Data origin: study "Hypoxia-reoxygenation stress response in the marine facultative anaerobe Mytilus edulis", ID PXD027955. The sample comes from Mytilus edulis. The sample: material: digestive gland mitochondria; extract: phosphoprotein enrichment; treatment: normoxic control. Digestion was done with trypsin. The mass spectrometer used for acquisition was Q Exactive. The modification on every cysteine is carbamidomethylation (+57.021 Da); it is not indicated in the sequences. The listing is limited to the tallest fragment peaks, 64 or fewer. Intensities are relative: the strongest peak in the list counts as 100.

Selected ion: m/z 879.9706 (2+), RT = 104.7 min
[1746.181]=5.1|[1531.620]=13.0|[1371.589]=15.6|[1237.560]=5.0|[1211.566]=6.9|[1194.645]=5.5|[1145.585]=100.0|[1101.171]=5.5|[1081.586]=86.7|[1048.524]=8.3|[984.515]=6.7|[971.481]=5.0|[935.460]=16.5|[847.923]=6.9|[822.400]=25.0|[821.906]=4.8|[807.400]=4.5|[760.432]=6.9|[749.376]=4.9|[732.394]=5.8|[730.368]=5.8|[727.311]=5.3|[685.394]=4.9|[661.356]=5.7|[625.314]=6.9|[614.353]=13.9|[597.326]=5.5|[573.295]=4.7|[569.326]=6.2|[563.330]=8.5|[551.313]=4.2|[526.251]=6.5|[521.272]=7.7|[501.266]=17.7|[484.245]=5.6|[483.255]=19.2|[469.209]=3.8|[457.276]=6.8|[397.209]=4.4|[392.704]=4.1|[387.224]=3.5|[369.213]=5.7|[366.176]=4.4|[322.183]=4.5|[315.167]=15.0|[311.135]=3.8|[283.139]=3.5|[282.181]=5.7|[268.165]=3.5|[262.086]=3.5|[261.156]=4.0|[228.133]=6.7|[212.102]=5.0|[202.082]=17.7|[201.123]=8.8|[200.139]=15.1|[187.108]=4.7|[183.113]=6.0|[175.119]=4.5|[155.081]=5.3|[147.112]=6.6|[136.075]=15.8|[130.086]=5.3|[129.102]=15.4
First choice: LSVSNIPGIEEVNM(ox)IK (0.98)
Modified residues: oxidation on M14 | Share of listed intensity explained: 58% | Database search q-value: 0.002 | Protein match: Transcription factor BTF3 (MEDL_8644, A0A8S3Q9C1) | Location: 70-85 | Taxon: Mytilus edulis | Order not fixed by the main ion series: L1-S2, G8-E10, E11-V12, N13-I15
Peak identities:
[1746.181]=5.1 ?|[1531.620]=13.0 ?|[1371.589]=15.6 ?|[1237.560]=5.0 ?|[1211.566]=6.9 ?|[1194.645]=5.5 ?|[1145.585]=100.0 y10|[1101.171]=5.5 ?|[1081.586]=86.7 y10-CH4SO|[1048.524]=8.3 y9|[984.515]=6.7 ?|[971.481]=5.0 ?|[935.460]=16.5 ?|[847.923]=6.9 ?|[822.400]=25.0 ?|[821.906]=4.8 ?|[807.400]=4.5 ?|[760.432]=6.9 ?|[749.376]=4.9 y6|[732.394]=5.8 ?|[730.368]=5.8 y13 2+|[727.311]=5.3 ?|[685.394]=4.9 ?|[661.356]=5.7 ?|[625.314]=6.9 internal-PGIEEV|[614.353]=13.9 b6|[597.326]=5.5 b6-NH3|[573.295]=4.7 y10 2+|[569.326]=6.2 ?|[563.330]=8.5 ?|[551.313]=4.2 ?|[526.251]=6.5 internal-PGIEE|[521.272]=7.7 y4|[501.266]=17.7 b5|[484.245]=5.6 b5-NH3|[483.255]=19.2 b5-H2O|[469.209]=3.8 ?|[457.276]=6.8 y4-CH4SO|[397.209]=4.4 internal-PGIE|[392.704]=4.1 ?|[387.224]=3.5 b4|[369.213]=5.7 b4-H2O|[366.176]=4.4 ?|[322.183]=4.5 ?|[315.167]=15.0 internal-SNI|[311.135]=3.8 ?|[283.139]=3.5 ?|[282.181]=5.7 b3-H2O|[268.165]=3.5 internal-IPG|[262.086]=3.5 ?|[261.156]=4.0 ?|[228.133]=6.7 ?|[212.102]=5.0 ?|[202.082]=17.7 ?|[201.123]=8.8 b2|[200.139]=15.1 ?|[187.108]=4.7 ?|[183.113]=6.0 b2-H2O|[175.119]=4.5 ?|[155.081]=5.3 ?|[147.112]=6.6 y1|[136.075]=15.8 ?|[130.086]=5.3 y1-NH3|[129.102]=15.4 y1-H2O